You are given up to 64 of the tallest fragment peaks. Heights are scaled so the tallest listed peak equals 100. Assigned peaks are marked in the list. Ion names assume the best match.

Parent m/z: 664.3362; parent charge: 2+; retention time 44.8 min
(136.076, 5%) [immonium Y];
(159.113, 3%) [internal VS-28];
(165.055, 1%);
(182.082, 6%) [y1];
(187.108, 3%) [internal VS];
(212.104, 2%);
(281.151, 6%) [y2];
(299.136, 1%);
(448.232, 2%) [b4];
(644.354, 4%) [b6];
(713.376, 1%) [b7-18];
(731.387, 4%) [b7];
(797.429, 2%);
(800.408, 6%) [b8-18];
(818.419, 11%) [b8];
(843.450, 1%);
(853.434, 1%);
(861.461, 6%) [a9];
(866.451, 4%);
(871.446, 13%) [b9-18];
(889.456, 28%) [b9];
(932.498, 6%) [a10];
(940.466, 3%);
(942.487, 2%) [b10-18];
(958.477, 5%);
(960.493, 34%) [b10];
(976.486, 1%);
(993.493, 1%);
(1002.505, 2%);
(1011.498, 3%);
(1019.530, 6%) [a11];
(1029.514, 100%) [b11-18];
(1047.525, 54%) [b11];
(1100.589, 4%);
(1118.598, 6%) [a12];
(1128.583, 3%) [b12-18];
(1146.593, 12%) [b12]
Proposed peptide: YGARPVSSAASVY
ID confidence: 99%
Modified residues: none
Molecular formula: C59H90N16O19
Monoisotopic mass: 1326.6568 Da
Precursor error: +0.8 ppm
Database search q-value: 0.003
Protein match: Keratin, type I cytoskeletal 18 (KRT18, P05783)
Protein positions: 24-36
Species: Homo sapiens
Neutral mass: 1326.658 Da

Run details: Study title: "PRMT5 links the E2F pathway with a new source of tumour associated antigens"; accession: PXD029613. The specimen is from Homo sapiens. The spectra come from peptides that were not subjected to protease digestion. Note that the instrument was Orbitrap Fusion Lumos.